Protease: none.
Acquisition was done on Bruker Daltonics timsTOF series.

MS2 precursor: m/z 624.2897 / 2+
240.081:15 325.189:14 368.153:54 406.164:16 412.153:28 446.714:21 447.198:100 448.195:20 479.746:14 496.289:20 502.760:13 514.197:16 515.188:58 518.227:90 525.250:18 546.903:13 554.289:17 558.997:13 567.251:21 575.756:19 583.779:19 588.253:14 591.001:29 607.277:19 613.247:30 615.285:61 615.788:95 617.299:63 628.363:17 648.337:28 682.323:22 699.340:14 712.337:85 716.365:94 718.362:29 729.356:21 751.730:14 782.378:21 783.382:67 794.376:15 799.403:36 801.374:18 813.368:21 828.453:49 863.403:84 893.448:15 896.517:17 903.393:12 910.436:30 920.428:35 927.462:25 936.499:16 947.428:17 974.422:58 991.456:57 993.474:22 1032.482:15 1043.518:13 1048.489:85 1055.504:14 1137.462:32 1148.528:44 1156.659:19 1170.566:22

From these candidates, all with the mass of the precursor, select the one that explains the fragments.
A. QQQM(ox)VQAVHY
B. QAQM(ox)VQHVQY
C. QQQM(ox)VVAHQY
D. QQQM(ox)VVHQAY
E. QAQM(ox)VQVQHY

C = QQQM(ox)VVAHQY. For the b and y ions, the match counts are 4 for A, 2 for B, 7 for C, 5 for D and 4 for E.

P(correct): 99%
Fragment annotation: y3 +HQY = 447.198; y4 +A = 518.227; y5 +V = 617.299; y6 +V = 716.365; y7 +M(ox) = 863.403; y8 +Q = 991.456; b7 = 801.374; y6-NH3 = 699.340; y7-CH4SO = 799.403; y8-CH4SO = 927.462; y8-NH3 = 974.422; y9-CH4SO = 1055.504; b3-NH3 = 368.153; b4-H2O = 514.197; b4-NH3 = 515.188; b6-H2O = 712.337; b7-H2O = 783.382; b8-H2O = 920.428; b9-H2O = 1048.489; b9-NH3^2 = 525.250; p-H2O^2 = 615.285; p-NH3^2 = 615.788; y3 isotope = 448.195